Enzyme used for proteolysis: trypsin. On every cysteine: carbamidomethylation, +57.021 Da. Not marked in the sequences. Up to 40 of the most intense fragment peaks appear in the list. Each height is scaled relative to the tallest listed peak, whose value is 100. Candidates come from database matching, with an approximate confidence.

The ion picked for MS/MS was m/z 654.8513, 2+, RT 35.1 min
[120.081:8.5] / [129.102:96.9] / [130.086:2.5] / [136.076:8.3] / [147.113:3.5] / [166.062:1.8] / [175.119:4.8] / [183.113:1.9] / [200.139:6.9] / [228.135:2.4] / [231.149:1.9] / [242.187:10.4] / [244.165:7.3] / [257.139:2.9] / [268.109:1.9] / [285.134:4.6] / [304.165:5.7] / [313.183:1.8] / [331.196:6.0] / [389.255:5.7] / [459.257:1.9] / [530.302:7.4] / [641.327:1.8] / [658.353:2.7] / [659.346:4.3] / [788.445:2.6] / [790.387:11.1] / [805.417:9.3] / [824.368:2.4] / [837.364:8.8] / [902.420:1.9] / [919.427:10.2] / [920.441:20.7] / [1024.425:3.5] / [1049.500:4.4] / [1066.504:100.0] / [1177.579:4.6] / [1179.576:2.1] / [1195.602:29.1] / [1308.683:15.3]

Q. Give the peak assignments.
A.
- 129.102: y(1)-H2O
- 1195.602: y(10)
- 920.441: y(8)
- 242.187: b(2)
- 805.417: y(7)
- 120.081: imm(F)
- 530.302: y(5)
- 244.165: y(2)
- 331.196: y(3)
- 389.255: b(3)
- 1049.500: y(9)-H2O
- 147.113: y(1)
- 257.139: y(5)-NH3++
- 658.353: y(6)
- 130.086: y(1)-NH3
- 459.257: y(4)
- 313.183: y(3)-H2O
- 641.327: y(6)-NH3

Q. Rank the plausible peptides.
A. LKFDFQAQSPK
Probability: 0.99
Likely co-fragmented peptide: IKFEMEQNLR, 2+, precursor 654.34. Ions: y(1) 175.119, y(5) 659.346, y(6) 790.387, y(7) 919.427, y(8) 1066.504